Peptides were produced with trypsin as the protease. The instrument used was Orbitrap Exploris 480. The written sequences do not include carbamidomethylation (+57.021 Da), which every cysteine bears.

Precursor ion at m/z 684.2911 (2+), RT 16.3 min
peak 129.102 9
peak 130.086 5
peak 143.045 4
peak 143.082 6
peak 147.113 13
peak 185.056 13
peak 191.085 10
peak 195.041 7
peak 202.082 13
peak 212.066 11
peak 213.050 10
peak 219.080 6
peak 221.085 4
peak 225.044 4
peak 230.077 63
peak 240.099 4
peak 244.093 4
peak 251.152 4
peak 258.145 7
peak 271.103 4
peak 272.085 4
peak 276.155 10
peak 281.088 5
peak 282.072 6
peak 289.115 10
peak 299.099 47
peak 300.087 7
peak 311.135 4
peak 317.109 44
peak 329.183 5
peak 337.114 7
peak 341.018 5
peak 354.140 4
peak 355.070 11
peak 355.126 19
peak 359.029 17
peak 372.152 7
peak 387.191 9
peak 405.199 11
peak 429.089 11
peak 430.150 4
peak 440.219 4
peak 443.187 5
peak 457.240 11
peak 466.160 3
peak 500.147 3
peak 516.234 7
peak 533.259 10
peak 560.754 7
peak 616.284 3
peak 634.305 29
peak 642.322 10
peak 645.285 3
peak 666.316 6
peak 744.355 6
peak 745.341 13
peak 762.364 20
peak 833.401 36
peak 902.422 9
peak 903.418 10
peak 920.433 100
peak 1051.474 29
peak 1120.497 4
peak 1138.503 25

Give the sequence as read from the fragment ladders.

The 2+ precursor at m/z 684.2911 corresponds to a neutral mass of 1366.568 Da.

From a start of water plus a proton (19.018), the y ions read from the C-terminal end:
y1 147.113: +128.095 = K
y2 276.155: +129.042 = E
y3 405.199: +129.044 = E
y4 533.259: +128.060 = Q
y5 634.305: +101.046 = T
y6 762.364: +128.059 = Q
y7 833.401: +71.037 = A
y8 920.433: +87.032 = S
y9 1051.474: +131.041 = M
y10 1138.503: +87.029 = S
Remaining mass between the last y ion and MH+: 229.07 = tentatively D + N, order unknown

b series from the N-terminal end, starting value H+ (1.007):
b2 230.077: +229.070 = tentatively D + N, order unknown
b3 317.109: +87.032 = S

Sequence with mass gaps: <229.070>SMSAQTQEEK.

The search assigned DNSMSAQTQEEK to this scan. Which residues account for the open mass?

229.070 Da is DN, whose residues add up to 229.070.
Total: 1366.567 Da calculated, 1366.568 Da from the precursor.

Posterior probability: 0.99
Peak annotations: y1-H2O 129.102, y1-NH3 130.086, y1 147.113, internal SM-CO 191.085, a2 202.082, b2-H2O 212.066, b2-NH3 213.050, internal SM 219.080, b2 230.077, y2-H2O 258.145, y2 276.155, a3 289.115, b3-H2O 299.099, b3-NH3 300.087, b3 317.109, y3-H2O 387.191, y3 405.199, y4-NH3 516.234, y4 533.259, y10-H2O^2 560.754, y5 634.305, y6-H2O 744.355, y6-NH3 745.341, y6 762.364, y7 833.401, y8-H2O 902.422, y8-H2O+i 903.418, y8 920.433, y9 1051.474, y10-H2O 1120.497, y10 1138.503